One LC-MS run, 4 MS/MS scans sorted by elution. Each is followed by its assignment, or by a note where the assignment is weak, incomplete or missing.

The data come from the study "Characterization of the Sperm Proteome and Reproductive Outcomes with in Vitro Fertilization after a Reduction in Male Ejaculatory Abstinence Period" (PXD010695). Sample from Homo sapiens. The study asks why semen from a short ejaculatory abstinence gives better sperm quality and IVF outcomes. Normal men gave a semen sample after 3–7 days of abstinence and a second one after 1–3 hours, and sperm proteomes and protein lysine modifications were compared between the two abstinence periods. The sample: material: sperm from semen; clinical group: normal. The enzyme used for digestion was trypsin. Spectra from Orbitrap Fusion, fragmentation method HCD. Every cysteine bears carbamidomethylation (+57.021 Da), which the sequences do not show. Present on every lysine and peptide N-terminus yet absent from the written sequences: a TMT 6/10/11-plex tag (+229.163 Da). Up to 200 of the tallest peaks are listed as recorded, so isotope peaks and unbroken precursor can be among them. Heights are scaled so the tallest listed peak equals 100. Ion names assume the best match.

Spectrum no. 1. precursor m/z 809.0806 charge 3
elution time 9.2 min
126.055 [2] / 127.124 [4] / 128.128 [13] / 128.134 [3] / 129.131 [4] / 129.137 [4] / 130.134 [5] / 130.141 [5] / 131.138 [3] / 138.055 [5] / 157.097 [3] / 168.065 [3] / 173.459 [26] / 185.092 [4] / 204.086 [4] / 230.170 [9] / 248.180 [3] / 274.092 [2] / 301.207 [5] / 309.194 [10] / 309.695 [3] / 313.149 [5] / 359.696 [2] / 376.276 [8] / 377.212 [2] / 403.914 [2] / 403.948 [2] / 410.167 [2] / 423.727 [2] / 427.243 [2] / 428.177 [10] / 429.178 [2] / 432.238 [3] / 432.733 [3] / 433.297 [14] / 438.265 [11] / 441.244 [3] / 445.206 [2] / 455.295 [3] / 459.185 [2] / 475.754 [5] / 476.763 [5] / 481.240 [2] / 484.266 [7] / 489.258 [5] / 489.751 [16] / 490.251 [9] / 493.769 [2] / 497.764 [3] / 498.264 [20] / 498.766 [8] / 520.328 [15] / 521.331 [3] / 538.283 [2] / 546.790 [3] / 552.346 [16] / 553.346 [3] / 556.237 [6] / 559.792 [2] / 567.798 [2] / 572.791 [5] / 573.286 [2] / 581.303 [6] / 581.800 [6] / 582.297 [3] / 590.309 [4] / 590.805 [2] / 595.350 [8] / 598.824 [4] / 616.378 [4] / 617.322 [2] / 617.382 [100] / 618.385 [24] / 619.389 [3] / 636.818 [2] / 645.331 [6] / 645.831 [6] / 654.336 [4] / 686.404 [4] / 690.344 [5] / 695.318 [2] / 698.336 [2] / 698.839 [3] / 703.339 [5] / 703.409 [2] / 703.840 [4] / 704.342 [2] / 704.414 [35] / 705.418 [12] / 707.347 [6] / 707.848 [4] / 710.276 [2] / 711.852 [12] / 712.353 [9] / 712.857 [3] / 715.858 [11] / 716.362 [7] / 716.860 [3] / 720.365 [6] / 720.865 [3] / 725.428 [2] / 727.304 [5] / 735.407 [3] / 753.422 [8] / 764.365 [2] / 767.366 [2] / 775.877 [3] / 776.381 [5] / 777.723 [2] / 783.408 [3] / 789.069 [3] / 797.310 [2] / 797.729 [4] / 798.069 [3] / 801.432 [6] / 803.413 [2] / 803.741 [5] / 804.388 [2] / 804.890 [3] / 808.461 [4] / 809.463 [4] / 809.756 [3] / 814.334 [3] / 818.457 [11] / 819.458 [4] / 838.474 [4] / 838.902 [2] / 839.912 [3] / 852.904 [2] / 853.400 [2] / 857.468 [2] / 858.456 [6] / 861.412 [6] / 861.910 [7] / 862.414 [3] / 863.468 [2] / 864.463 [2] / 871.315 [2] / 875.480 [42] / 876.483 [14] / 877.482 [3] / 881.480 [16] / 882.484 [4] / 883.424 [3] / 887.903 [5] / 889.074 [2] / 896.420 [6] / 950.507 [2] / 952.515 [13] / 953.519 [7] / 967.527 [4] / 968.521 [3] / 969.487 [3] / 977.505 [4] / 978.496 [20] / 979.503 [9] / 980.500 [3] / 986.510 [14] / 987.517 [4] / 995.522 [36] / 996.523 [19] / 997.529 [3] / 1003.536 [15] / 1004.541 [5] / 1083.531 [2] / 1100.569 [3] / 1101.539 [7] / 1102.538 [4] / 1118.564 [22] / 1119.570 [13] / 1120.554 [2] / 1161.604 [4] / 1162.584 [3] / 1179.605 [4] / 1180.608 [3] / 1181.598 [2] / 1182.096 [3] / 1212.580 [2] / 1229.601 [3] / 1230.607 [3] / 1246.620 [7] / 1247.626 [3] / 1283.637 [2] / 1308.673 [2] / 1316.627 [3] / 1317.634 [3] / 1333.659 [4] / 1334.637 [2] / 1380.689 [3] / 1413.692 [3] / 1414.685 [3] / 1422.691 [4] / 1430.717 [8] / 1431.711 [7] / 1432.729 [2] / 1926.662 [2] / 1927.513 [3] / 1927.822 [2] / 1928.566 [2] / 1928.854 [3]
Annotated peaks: 127.124 reporter | 128.128 reporter | 128.134 reporter | 129.131 reporter | 129.137 reporter | 130.134 reporter | 130.141 reporter | 131.138 reporter | 157.097 int(PS-28) | 185.092 int(PS) | 230.170 intact tag | 301.207 b1 | 309.194 y4^2 | 309.695 y4^2 13C | 313.149 int(PSQ) | 376.276 y1 | 377.212 b5^2 | 428.177 int(PSQD) | 429.178 int(PSQD) 13C | 432.238 b6-18^2 | 432.733 b6-17^2 | 433.297 y2 | 438.265 b2 | 441.244 b6^2 | 459.185 int(SQDQ) | 489.258 b7-18^2 | 489.751 b7-17^2 | 490.251 b7-17^2 13C | 498.264 b7^2 | 498.766 b7^2 13C | 520.328 y3 | 521.331 y3 13C | 538.283 b8-17^2 | 546.790 b8^2 | 556.237 int(PSQDQ) | 559.792 y9^2 | 581.303 b9-18^2 | 581.800 b9-18^2 13C | 582.297 b9-18^2 13C2 | 590.309 b9^2 | 590.805 b9^2 13C | 595.350 b3 | 617.382 y4 | 618.385 y4 13C | 619.389 y4 13C2 | 645.331 b10-18^2 | 645.831 b10-18^2 13C | 654.336 b10^2 | 686.404 y5-18 | 703.339 b11-17^2 | 703.840 b11-17^2 13C | 704.342 b11-17^2 13C2 | 704.414 y5 | 705.418 y5 13C | 707.347 y12-17^2 | 707.848 y12-17^2 13C | 711.852 b11^2 | 712.353 b11^2 13C | 712.857 b11^2 13C2 | 715.858 y12^2 | 716.362 y12^2 13C | 716.860 y12^2 13C2 | 725.428 a5 | 735.407 b5-18 | 753.422 b5 | 764.365 y13-17^2 | 767.366 b12-17^2 | 775.877 b12^2 | 776.381 b12^2 13C | 801.432 y6-17 | 804.388 b13^2 | 804.890 b13^2 13C | 818.457 y6 | 819.458 y6 13C | 852.904 b14-17^2 | 853.400 b14-17^2 13C | 857.468 y7-18 | 858.456 y7-17 | 861.412 b14^2 | 861.910 b14^2 13C | 862.414 b14^2 13C2 | 863.468 b6-18 | 875.480 y7 | 876.483 y7 13C | 877.482 y7 13C2 | 881.480 b6 | 882.484 b6 13C | 896.420 b15-17^2 | 967.527 a7 | 977.505 b7-18 | 978.496 b7-17 | 979.503 b7-17 13C | 980.500 b7-17 13C2 | 986.510 y8-17 | 987.517 y8-17 13C | 995.522 b7 | 996.523 b7 13C | 997.529 b7 13C2 | 1003.536 y8 | 1004.541 y8 13C | 1101.539 y9-17 | 1102.538 y9-17 13C | 1118.564 y9 | 1119.570 y9 13C | 1161.604 b9-18 | 1162.584 b9-17 | 1179.605 b9 | 1180.608 b9 13C | 1229.601 y10-17 | 1230.607 y10-17 13C | 1246.620 y10 | 1247.626 y10 13C | 1316.627 y11-17 | 1317.634 y11-17 13C | 1333.659 y11 | 1413.692 y12-17 | 1414.685 y12-17 13C | 1422.691 b11 | 1430.717 y12 | 1431.711 y12 13C
Candidates:
* AHR[Deamidated]GTQNPSQDQGNSPSGK, 0.90
Backbone bonds with an ion: 17 of 18 | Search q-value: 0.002 | From protein: Semenogelin-1 (SEMG1, P04279) | Order taken from the database: G4-T5

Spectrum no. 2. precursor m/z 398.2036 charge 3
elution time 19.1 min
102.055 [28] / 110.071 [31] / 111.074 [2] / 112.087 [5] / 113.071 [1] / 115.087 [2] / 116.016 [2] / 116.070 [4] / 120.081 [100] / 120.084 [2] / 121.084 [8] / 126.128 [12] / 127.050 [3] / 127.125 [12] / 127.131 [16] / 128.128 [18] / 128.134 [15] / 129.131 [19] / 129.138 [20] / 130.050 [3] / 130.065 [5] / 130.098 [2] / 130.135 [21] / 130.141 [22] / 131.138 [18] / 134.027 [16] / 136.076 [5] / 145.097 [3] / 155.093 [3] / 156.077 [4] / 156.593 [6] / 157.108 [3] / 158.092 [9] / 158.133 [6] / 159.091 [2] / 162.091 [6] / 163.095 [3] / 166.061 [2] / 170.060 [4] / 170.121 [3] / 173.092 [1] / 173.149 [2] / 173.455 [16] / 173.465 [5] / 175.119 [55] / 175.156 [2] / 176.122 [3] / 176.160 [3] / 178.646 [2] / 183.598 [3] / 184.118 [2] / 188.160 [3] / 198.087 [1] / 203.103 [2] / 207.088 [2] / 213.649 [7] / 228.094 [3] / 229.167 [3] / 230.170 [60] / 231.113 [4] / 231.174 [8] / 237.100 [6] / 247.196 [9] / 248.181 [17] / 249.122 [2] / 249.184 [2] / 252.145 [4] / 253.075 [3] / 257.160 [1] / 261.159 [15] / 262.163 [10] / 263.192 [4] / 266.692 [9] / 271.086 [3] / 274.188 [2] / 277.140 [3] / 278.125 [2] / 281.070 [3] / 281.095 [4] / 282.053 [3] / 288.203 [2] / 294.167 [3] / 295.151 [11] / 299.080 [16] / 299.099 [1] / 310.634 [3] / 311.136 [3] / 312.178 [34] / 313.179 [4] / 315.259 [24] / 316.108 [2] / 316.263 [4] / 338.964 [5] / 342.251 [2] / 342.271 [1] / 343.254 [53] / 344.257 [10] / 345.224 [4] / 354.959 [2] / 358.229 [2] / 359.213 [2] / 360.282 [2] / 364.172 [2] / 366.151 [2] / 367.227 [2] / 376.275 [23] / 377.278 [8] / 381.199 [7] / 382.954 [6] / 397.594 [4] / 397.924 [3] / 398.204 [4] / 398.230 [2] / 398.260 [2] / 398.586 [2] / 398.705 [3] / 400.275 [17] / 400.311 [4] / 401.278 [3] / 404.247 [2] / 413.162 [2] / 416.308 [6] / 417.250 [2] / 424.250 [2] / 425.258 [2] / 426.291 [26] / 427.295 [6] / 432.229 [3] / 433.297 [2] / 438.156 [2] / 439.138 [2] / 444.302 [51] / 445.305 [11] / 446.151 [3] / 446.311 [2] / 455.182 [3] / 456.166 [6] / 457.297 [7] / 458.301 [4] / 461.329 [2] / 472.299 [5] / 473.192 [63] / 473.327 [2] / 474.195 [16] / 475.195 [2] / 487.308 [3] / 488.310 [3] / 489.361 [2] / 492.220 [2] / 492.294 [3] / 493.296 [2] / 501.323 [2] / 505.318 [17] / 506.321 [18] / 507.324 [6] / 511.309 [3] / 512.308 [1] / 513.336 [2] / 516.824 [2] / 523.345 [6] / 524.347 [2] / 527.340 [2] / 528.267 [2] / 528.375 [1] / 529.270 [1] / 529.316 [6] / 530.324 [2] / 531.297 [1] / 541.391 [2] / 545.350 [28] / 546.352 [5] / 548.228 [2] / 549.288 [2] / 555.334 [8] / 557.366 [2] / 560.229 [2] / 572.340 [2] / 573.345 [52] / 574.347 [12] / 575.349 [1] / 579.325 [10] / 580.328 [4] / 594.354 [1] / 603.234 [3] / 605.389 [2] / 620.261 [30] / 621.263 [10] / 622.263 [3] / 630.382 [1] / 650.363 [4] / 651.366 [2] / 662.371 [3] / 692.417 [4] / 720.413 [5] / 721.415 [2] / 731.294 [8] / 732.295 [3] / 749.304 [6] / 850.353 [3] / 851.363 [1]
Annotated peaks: nothing assigned
Candidates: unknown

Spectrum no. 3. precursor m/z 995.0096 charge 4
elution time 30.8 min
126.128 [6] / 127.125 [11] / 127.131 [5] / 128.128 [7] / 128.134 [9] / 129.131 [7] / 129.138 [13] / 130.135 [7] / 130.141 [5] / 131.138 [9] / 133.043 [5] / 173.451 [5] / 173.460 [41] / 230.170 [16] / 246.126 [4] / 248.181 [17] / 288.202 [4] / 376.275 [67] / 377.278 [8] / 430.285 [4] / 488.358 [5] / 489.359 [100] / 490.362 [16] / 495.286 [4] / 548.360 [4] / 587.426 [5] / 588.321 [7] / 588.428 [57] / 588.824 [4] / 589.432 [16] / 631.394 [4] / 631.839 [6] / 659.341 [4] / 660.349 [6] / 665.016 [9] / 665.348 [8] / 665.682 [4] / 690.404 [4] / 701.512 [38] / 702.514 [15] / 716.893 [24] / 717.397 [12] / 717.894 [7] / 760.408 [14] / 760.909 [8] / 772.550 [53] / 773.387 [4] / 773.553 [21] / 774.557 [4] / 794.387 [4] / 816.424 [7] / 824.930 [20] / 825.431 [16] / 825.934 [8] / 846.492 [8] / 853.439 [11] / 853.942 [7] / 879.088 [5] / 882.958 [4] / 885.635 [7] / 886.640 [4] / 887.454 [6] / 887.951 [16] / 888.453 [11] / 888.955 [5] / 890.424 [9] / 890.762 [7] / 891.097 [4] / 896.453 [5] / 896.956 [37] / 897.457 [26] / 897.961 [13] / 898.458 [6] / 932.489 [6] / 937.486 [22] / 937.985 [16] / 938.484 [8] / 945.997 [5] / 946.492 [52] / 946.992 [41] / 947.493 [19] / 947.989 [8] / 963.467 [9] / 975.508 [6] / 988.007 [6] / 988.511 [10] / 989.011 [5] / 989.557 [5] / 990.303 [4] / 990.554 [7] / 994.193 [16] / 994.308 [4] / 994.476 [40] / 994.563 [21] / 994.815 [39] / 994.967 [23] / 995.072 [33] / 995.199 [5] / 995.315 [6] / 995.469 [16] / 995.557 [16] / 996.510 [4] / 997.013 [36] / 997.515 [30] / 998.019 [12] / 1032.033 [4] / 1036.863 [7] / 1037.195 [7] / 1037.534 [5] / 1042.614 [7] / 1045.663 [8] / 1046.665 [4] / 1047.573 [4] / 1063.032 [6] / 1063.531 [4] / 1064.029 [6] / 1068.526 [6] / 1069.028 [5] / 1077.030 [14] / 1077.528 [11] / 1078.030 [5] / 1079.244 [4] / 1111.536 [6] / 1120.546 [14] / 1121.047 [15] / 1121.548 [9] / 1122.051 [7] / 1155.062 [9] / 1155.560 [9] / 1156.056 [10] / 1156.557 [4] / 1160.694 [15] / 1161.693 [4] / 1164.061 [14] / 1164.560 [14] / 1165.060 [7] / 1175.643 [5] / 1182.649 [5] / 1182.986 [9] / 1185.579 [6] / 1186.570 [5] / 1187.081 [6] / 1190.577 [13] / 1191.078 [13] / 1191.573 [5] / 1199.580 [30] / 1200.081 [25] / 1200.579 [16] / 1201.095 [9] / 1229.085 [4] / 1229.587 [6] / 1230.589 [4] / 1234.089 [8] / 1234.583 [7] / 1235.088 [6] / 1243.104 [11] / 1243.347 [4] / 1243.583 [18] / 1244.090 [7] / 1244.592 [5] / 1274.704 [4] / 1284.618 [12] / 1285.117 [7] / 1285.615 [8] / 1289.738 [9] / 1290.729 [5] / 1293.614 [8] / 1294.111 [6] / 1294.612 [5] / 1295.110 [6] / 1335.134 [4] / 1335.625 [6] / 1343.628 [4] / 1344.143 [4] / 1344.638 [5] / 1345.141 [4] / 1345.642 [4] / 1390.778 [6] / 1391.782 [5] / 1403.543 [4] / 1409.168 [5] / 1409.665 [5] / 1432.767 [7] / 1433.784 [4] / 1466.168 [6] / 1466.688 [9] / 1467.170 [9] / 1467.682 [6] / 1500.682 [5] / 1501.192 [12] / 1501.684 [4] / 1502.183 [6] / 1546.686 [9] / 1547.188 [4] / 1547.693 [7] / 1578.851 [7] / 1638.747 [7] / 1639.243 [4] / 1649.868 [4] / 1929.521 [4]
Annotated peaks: 126.128 reporter | 127.125 reporter | 127.131 reporter | 128.128 reporter | 128.134 reporter | 129.131 reporter | 129.138 reporter | 130.135 reporter | 130.141 reporter | 131.138 reporter | 133.043 immonium C(cam) | 230.170 intact tag | 376.275 y1 | 377.278 y1 13C | 489.359 y2 | 490.362 y2 13C | 495.286 b4^2 | 587.426 b1 | 588.321 b5^2 | 588.428 y3 | 588.824 b5^2 13C | 589.432 y3 13C | 631.839 b6^2 | 660.349 b7^2 | 701.512 y4 | 702.514 y4 13C | 716.893 b8^2 | 717.397 b8^2 13C | 717.894 b8^2 13C2 | 760.408 b9^2 | 760.909 b9^2 13C | 772.550 y5 | 773.553 y5 13C | 774.557 y5 13C2 | 824.930 b10^2 | 825.431 b10^2 13C | 825.934 b10^2 13C2 | 853.439 b11^2 | 853.942 b11^2 13C | 885.635 y6 | 886.640 y6 13C | 887.951 b12-18^2 | 888.453 b12-18^2 13C | 888.955 b12-18^2 13C2 | 896.956 b12^2 | 897.457 b12^2 13C | 897.961 b12^2 13C2 | 898.458 b12^2 13C3 | 937.486 b13-18^2 | 937.985 b13-18^2 13C | 938.484 b13-18^2 13C2 | 946.492 b13^2 | 946.992 b13^2 13C | 947.493 b13^2 13C2 | 947.989 b13^2 13C3 | 988.007 b14-18^2 | 988.511 b14-18^2 13C | 989.011 b14-18^2 13C2 | 989.557 b4 | 990.554 b4 13C | 997.013 b14^2 | 997.515 b14^2 13C | 998.019 b14^2 13C2 | 1045.663 y7 | 1046.665 y7 13C | 1077.030 b15^2 | 1077.528 b15^2 13C | 1078.030 b15^2 13C2 | 1111.536 b16-18^2 | 1120.546 b16^2 | 1121.047 b16^2 13C | 1121.548 b16^2 13C2 | 1122.051 b16^2 13C3 | 1155.062 b17-18^2 | 1155.560 b17-18^2 13C | 1156.056 b17-18^2 13C2 | 1156.557 b17-18^2 13C3 | 1160.694 y8 | 1161.693 y8 13C | 1164.061 b17^2 | 1164.560 b17^2 13C | 1165.060 b17^2 13C2 | 1175.643 b5 | 1190.577 b18-18^2 | 1191.078 b18-18^2 13C | 1191.573 b18-18^2 13C2 | 1199.580 b18^2 | 1200.081 b18^2 13C | 1200.579 b18^2 13C2 | 1234.089 b19-18^2 | 1234.583 b19-18^2 13C | 1235.088 b19-18^2 13C2 | 1243.104 b19^2 | 1284.618 b20-18^2 | 1285.117 b20-18^2 13C | 1285.615 b20-18^2 13C2 | 1289.738 y9 | 1293.614 b20^2 | 1294.111 b20^2 13C | 1294.612 b20^2 13C2 | 1295.110 b20^2 13C3 | 1335.134 b21-18^2 | 1335.625 b21-18^2 13C | 1390.778 y10 | 1391.782 y10 13C | 1432.767 b8 | 1466.168 b23^2 | 1578.851 y12
Candidates:
* KCNQWSGLSEGSVTCSSASTTEDCIALVLK isolated at M+1, 0.99
Backbone bonds with an ion: 27 of 29 | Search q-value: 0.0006 | From protein: Lactotransferrin (LTF, P02788) | Order taken from the database: C2-Q4

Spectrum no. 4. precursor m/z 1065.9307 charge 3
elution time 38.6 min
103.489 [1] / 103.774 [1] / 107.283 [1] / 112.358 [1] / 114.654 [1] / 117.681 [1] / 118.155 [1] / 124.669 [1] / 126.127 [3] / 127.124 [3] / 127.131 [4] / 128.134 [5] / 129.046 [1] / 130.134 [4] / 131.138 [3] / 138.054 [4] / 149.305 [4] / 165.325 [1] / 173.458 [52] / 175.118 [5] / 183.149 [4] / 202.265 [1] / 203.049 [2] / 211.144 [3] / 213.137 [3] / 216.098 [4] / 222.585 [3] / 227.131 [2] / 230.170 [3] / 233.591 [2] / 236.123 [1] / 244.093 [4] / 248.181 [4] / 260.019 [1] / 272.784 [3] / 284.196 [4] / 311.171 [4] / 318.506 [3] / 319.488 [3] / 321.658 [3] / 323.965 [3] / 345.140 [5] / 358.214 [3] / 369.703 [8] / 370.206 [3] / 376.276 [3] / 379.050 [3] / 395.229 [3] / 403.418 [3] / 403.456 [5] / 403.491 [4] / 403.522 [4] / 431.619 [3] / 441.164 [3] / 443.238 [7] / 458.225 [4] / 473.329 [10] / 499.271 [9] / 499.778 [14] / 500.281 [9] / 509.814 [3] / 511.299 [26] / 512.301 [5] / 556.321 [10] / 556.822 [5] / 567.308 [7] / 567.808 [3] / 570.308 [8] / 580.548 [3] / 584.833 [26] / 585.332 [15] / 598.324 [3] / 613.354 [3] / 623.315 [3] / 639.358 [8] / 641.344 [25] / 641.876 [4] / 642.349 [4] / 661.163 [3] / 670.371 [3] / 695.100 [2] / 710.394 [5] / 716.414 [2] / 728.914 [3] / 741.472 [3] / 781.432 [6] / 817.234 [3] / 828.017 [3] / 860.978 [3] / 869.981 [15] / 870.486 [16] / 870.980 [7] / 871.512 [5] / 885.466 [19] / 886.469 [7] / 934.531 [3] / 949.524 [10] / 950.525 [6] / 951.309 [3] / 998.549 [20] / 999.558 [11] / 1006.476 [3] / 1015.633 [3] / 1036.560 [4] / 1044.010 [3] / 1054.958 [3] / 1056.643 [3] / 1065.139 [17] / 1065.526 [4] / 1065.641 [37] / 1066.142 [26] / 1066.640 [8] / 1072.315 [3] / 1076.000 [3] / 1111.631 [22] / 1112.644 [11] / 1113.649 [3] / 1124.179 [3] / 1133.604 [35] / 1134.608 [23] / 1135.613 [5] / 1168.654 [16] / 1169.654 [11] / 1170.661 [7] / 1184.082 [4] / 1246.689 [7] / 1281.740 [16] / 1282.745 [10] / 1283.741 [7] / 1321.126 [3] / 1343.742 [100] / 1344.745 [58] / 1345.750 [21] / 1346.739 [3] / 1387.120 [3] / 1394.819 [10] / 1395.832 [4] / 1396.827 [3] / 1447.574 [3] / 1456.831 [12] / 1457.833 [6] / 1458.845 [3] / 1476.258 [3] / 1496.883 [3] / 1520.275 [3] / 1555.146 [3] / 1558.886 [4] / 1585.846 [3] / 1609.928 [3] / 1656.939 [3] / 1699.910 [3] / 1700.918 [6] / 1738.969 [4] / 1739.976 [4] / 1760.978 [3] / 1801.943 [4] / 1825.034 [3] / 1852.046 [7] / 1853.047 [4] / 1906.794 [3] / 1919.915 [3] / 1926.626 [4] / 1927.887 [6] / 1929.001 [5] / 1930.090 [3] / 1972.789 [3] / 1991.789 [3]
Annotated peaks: 126.127 reporter | 127.124 reporter | 127.131 reporter | 128.134 reporter | 130.134 reporter | 131.138 reporter | 175.118 y1 | 183.149 int(LP-28) | 211.144 int(LP) | 216.098 int(TN) | 230.170 intact tag | 244.093 int(NE) | 284.196 int(LLG) | 311.171 int(PAAA) | 345.140 int(TNE) | 358.214 int(PFL) | 395.229 int(PLPS) | 458.225 int(LTNE) | 499.271 b3 | 511.299 y5 | 512.301 y5 13C | 567.308 y13^2 | 567.808 y13^2 13C | 570.308 b4 | 613.354 a5 | 639.358 y7 | 641.344 b5 | 642.349 b5 13C | 710.394 y8 | 728.914 y16^2 | 781.432 y9 | 885.466 b7 | 886.469 b7 13C | 949.524 y11 | 950.525 y11 13C | 998.549 b8 | 999.558 b8 13C | 1036.560 y12 | 1111.631 b9 | 1112.644 b9 13C | 1113.649 b9 13C2 | 1133.604 y13 | 1134.608 y13 13C | 1135.613 y13 13C2 | 1168.654 b10 | 1169.654 b10 13C | 1170.661 b10 13C2 | 1246.689 y14 | 1281.740 b11 | 1282.745 b11 13C | 1283.741 b11 13C2 | 1343.742 y15 | 1344.745 y15 13C | 1345.750 y15 13C2 | 1394.819 b12 | 1395.832 b12 13C | 1396.827 b12 13C2 | 1456.831 y16 | 1457.833 y16 13C | 1458.845 y16 13C2 | 1609.928 b14 | 1699.910 y18 | 1700.918 y18 13C | 1738.969 b15 | 1739.976 b15 13C | 1852.046 b16 | 1853.047 b16 13C
Candidates:
* GPDAAPFLLGLLTNELPLPSPAAAGAPPAAR isolated at M+1, 0.99
Backbone bonds with an ion: 22 of 30 | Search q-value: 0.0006 | From protein: Iron-sulfur cluster assembly factor IBA57, mitochondrial (IBA57, Q5T440) | Order taken from the database: G1-D3, P6-F7, P21-A22, G25-A26, P27-A30